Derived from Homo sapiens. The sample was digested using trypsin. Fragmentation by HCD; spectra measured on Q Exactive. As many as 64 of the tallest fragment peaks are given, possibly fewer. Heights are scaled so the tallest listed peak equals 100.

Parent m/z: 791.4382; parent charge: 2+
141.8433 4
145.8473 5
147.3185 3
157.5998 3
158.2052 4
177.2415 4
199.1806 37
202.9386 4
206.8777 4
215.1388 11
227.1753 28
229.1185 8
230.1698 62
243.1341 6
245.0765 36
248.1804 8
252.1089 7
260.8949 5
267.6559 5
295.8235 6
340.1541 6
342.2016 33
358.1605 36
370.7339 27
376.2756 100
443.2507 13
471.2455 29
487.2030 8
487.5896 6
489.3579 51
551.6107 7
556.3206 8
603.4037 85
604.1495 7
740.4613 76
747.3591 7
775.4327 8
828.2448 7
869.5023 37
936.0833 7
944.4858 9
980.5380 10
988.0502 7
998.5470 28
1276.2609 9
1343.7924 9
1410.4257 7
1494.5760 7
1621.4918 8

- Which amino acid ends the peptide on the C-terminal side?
  Lysine, written K.

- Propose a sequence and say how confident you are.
  ILDEIEEHNIK(tmt) (almost certain, 99%)

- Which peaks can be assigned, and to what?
  199.1806 is a2, 215.1388 is int(EI-28), 227.1753 is b2, 229.1185 is int(LD), 230.1698 is whole tag, 243.1341 is int(EI), 245.0765 is int(DE), 252.1089 is int(HN), 342.2016 is b3, 358.1605 is int(LDE), 376.2756 is y1, 443.2507 is a4, 471.2455 is b4, 487.2030 is int(DEIE), 489.3579 is y2, 556.3206 is y7^2+, 603.4037 is y3, 740.4613 is y4, 869.5023 is y5, 980.5380 is y6-18, 998.5470 is y6

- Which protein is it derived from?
  Septin-2 (SEPTIN2, Q15019), residues 199 to 209.

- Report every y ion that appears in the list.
  y1, y2, y3, y4, y5, y6 and y7.

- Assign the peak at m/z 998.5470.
  Peak m/z 998.5470 -> y6: the last 6 residues (EEHNIK), charge 1+.

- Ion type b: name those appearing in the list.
  b2, b3 and b4.